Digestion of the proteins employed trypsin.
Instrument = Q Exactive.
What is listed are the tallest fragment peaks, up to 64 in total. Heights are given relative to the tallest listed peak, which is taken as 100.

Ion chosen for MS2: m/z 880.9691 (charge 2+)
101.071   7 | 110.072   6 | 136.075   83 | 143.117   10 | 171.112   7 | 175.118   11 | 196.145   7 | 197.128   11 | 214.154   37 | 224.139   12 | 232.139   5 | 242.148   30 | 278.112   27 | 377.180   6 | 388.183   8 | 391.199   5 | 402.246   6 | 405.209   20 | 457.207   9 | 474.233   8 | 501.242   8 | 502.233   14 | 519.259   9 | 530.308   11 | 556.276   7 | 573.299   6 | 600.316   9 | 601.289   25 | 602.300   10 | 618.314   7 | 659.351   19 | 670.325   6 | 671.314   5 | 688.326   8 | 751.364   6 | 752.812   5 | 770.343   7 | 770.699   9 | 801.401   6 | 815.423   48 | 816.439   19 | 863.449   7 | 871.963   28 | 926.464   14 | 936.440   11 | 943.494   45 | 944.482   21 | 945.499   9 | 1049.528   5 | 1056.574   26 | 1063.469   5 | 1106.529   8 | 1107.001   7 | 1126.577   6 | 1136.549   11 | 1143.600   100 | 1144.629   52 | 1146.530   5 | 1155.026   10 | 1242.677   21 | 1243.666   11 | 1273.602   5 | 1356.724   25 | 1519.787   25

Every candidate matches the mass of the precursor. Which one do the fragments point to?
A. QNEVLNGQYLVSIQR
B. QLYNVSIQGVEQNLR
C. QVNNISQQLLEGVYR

B, which is QLYNVSIQGVEQNLR. Matches among the b and y ions: 1 for A, 15 for B and 1 for C.

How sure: 0.99
Peak assignments: 101.071 (a1), 136.075 (Y immonium), 175.118 (y1), 214.154 (a2), 224.139 (b2-H2O), 242.148 (b2), 278.112 (int. YN), 377.180 (int. YNV), 388.183 (b3-NH3), 391.199 (int. LYN), 402.246 (y3), 405.209 (b3), 501.242 (b4-H2O), 502.233 (b4-NH3), 519.259 (b4), 530.308 (y4), 600.316 (b5-H2O), 601.289 (b5-NH3), 618.314 (b5), 659.351 (y5), 688.326 (b6-NH3), 801.401 (b7-NH3), 815.423 (y7), 871.963 (prec-H2O++), 926.464 (y8-NH3), 943.494 (y8), 1056.574 (y9), 1126.577 (y10-NH3), 1143.600 (y10), 1242.677 (y11), 1356.724 (y12), 1519.787 (y13)